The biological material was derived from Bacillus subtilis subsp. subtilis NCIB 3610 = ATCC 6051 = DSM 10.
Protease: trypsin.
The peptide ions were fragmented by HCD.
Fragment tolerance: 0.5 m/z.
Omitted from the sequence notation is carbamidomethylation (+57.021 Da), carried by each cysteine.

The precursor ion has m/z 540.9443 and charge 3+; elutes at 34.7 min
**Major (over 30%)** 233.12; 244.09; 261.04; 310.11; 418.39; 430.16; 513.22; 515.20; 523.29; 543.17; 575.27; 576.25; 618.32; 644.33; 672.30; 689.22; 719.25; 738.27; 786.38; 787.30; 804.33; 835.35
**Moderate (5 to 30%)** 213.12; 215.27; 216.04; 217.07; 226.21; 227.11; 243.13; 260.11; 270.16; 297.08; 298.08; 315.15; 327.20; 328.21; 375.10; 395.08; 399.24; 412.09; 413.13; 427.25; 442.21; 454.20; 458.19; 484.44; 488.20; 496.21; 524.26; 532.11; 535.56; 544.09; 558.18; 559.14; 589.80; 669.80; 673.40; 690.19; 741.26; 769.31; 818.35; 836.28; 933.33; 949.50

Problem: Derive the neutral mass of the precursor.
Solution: 1619.811 Da. Working: subtract the proton mass 1.00728 from the m/z, then multiply by 3.

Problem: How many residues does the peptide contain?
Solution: The peptide has 13 residues.

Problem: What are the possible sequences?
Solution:
- RLCLENPYSNLNK (confidence 99%)

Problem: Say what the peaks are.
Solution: 261.04 y_2 | 270.16 b_2 | 413.13 b_3-NH3 | 418.39 y_7++ | 430.16 b_3 | 442.21 b_7++ | 488.20 y_4 | 543.17 b_4 | 544.09 b_4 M+1 | 558.18 y_5-NH3 or b_9-H2O++ | 575.27 y_5 | 672.30 b_5 | 673.40 b_5 M+1 | 738.27 y_6 | 786.38 b_6 | 787.30 b_6 M+1 | 818.35 y_7-NH3 | 835.35 y_7 | 836.28 y_7 M+1 | 949.50 y_8

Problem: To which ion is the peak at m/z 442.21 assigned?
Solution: Ion: b_7++. m/z: 442.21. Corresponds to the first 7 residues (RLCLENP), charge 2+.

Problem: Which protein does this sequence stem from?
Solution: Polyketide biosynthesis malonyl CoA-acyl carrier protein transacylase PksC (pksC, O34825), residues 41 to 53.

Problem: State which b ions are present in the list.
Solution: b2, b3, b4, b5, b6 and b7.

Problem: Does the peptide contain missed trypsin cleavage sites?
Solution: Uncut after R1; total 1.